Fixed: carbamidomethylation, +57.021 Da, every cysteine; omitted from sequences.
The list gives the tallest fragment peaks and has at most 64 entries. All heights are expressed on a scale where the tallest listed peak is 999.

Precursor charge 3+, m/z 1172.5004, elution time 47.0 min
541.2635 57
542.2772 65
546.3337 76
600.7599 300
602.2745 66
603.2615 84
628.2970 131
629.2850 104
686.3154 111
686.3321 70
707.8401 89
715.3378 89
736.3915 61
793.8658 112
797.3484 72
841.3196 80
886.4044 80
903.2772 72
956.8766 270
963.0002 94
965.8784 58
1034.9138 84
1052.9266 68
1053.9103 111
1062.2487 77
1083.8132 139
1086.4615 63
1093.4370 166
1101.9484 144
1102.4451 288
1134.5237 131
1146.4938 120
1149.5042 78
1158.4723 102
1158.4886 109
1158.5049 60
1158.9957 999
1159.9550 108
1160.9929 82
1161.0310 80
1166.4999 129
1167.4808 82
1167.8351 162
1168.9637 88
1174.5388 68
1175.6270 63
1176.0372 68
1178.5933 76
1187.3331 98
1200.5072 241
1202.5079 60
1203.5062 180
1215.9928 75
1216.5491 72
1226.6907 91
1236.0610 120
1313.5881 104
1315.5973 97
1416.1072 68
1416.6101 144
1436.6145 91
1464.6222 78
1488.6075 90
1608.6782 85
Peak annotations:
mz,ion
541.26,b5
600.76,y10 2+
602.27,b11 2+
628.30,b6
686.33,y5
793.87,y14 2+
797.35,y6-H2O
886.40,y7
956.88,b17-NH3 2+
1093.44,b20-NH3 2+
1101.95,b20 2+
1102.45,b20 2+ 13C
1149.50,b21-H2O 2+
1158.50,b21 2+
1166.50,p-H2O 3+
1200.51,y10
1203.51,b11
1313.59,y11
Matches:
  NAVQQSPEHDPCGCYSVSSVLPGCAEPWNNR 0.90
Chemical formula: C146H219N45O51S3; Theoretical neutral mass: 3514.5089 Da; Error: -8.4 ppm

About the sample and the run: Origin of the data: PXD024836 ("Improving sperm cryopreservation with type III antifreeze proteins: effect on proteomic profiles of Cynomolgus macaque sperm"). Sample details: organism: Macaca fascicularis; material: sperm. The digest was prepared with trypsin. Instrument of acquisition: timsTOF Pro.